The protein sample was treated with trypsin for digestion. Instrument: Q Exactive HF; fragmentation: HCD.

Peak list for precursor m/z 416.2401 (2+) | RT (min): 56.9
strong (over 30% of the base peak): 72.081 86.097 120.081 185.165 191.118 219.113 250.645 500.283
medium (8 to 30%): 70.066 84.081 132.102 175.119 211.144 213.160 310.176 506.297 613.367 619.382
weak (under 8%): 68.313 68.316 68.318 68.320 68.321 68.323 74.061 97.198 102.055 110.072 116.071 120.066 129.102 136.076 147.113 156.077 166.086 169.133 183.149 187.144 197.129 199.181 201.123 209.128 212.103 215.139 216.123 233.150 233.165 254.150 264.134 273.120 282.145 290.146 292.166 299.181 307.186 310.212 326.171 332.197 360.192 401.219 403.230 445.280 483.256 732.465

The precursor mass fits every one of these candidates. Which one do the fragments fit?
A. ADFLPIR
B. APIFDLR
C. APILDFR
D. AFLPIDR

The answer is D. Ion matches (b and y): 1 for A, 3 for B, 2 for C and 9 for D.

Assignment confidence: 0.95
Interpreted peaks: {"70.066": "imm P", "86.097": "imm L/I", "120.081": "imm F", "175.119": "y1", "183.149": "internal-LP-CO", "191.118": "a2", "211.144": "internal-LP", "219.113": "b2", "250.645": "y4++", "273.120": "y2-NH3", "290.146": "y2", "307.186": "y5++", "326.171": "internal-PID", "332.197": "b3", "403.230": "y3", "483.256": "y4-NH3", "500.283": "y4", "613.367": "y5"}